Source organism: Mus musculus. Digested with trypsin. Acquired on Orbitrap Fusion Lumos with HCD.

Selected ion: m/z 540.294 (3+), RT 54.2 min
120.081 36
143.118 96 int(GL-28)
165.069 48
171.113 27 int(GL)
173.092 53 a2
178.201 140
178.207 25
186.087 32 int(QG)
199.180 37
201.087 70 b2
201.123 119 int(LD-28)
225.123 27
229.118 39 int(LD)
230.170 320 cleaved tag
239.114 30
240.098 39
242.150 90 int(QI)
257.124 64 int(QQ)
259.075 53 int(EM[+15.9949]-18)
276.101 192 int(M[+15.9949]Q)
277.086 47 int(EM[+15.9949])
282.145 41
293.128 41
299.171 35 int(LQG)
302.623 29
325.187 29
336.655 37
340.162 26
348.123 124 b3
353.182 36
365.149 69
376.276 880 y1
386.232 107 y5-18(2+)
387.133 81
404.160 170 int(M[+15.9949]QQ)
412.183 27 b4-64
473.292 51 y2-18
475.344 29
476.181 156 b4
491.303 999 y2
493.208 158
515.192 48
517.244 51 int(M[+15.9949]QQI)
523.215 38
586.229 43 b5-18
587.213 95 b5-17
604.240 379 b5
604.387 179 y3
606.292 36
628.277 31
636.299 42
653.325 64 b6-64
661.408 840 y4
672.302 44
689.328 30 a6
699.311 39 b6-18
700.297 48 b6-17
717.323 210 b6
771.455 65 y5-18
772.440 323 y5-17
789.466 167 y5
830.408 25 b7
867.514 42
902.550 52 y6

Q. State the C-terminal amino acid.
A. K, that is, lysine.

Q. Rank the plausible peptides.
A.
  AEM[+15.9949]QQILQGLDK[+229.1629] | 0.99